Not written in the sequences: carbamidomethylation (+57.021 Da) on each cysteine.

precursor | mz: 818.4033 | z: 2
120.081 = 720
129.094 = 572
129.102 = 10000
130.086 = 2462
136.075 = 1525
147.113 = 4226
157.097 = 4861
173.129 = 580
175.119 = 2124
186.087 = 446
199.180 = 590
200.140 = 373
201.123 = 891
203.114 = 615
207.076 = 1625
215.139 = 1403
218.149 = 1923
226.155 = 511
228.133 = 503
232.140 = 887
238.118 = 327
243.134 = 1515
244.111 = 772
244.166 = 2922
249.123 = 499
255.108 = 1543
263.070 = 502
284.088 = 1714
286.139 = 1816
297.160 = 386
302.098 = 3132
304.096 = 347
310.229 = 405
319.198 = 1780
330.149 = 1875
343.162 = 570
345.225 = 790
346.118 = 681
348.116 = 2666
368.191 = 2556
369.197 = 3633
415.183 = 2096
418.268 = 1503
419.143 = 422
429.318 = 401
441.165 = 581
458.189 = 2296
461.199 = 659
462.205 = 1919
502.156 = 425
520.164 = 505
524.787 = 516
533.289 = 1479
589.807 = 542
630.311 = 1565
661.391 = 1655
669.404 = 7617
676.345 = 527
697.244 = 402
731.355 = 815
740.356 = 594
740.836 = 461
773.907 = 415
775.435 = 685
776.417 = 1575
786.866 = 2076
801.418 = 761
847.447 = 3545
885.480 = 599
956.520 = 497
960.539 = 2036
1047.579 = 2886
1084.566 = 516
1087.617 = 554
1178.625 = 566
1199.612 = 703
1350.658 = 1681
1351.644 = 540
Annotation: y1 147.113, y2 218.149, y3 319.198, y4 418.268, y5 533.289, y6 661.391, y7 776.417, y8 847.447, y9 960.539, y10 1047.579, y11 1178.625, y11(2+) 589.807, y13 1350.658, y14(2+) 740.356, b1 157.097, b2 286.139, b3 343.162, b4 458.189, y1-17 130.086, y2-18 200.140, y2-17 201.123, y14-18(2+) 731.355, a1 129.102, int. EGD-18 284.088, int. EGD 302.098, int. GDM 304.096
Proposed sequence: [Carbamyl]-LEGDMSLADKDVTAK [0.90]
Modified residues: carbamylation on the N-terminus
Explained intensity: 49%
Bonds covered: 14 of 14
Source protein: Protein AHNAK2 (AHNAK2, Q8IVF2)
Species: Homo sapiens
Observed mass: 1634.792 Da
Order not shown by the fragments: none

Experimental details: The sample was obtained from Homo sapiens. Conditions of this sample: material: lung tissue; clinical group: lung squamous cell carcinoma tumor; method: label-free LC-MS/MS, Q Exactive, basic reversed-phase fractionation; fraction: bRPLC fraction 03. The digestion used trypsin. Fragmentation was carried out by HCD.